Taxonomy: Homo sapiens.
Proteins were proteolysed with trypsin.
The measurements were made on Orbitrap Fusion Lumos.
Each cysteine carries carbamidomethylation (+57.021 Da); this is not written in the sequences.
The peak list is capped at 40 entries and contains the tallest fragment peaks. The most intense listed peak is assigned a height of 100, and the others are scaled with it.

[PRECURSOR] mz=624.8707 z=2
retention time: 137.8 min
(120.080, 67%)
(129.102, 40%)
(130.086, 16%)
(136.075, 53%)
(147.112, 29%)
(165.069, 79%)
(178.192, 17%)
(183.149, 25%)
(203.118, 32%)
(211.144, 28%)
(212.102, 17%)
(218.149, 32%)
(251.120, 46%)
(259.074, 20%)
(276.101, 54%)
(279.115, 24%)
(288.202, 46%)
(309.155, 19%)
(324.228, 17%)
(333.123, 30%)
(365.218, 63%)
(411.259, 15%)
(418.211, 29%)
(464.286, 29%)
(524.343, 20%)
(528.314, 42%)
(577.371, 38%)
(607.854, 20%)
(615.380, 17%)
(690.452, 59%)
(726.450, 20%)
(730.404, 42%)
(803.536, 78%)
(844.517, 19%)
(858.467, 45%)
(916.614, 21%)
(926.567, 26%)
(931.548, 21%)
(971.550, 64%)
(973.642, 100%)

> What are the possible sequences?
M[Oxidation]QGILLLVFAK
Chance of being right: 99%

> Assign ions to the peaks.
| m/z | ion |
|---|---|
| 147.112 | y1 |
| 218.149 | y2 |
| 365.218 | y3 |
| 464.286 | y4 |
| 577.371 | y5 |
| 690.452 | y6 |
| 803.536 | y7 |
| 916.614 | y8 |
| 973.642 | y9 |
| 276.101 | b2 |
| 333.123 | b3 |
| 129.102 | y1-H2O |
| 130.086 | y1-NH3 |
| 212.102 | b2-CH4SO |
| 259.074 | b2-NH3 |
| 120.080 | imm. F |
Likely co-fragmented peptide: FMLQDVIDLR, 2+, precursor 625.33. Ions: b2 279.115, y2 288.202, y5 615.380, y6 730.404, y7 858.467, y8 971.550